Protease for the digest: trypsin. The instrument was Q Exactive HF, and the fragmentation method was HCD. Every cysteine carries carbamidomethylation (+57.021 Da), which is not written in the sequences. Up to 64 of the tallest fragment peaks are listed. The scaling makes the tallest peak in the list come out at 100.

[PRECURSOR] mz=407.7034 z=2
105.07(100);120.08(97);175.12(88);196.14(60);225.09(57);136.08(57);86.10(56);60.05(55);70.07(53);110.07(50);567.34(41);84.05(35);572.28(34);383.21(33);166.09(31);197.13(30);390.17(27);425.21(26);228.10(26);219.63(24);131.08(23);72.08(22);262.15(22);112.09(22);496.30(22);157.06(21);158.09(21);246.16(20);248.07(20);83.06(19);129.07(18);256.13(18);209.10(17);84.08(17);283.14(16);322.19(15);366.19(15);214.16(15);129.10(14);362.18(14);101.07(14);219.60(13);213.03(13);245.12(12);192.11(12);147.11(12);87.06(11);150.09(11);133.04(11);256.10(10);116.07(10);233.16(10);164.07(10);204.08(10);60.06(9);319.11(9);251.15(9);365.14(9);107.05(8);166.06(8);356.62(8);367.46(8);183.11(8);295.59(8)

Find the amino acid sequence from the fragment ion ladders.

The neutral mass of the precursor (m/z 407.7034, 2+) is 813.392 Da.

For the y series, read from the C-terminus and start from water plus a proton (19.018):
y1 175.12: +156.10 = R
y2 246.16: +71.04 = A
y3 383.21: +137.05 = H
y4 496.30: +113.09 = L/I
y5 567.34: +71.04 = A
From the final y ion to the whole peptide (MH+): 247.06 = possibly C(+57.02) + S

b ladder, starting at 1.007 for a proton, read from the N-terminus:
b2 248.07: +247.06 = possibly C(+57.02) + S
b3 319.11: +71.04 = A

These singly charged ions give only part of the sequence: [247.06]ALHAR. Any L could be I.

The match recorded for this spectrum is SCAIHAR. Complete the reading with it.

247.06: SC(+57.02), 247.063 by calculation
Its calculated mass is 813.392 Da, and the precursor gives 813.392.

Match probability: 95%
Labelled peaks: 60.05 -> a1, 86.10 -> imm. L/I, 110.07 -> imm. H, 112.09 -> imm. R-17, 133.04 -> imm. C(cam), 158.09 -> y1-17, 175.12 -> y1, 246.16 -> y2, 248.07 -> b2, 319.11 -> b3, 322.19 -> int. AIH, 366.19 -> y3-17, 383.21 -> y3, 496.30 -> y4, 567.34 -> y5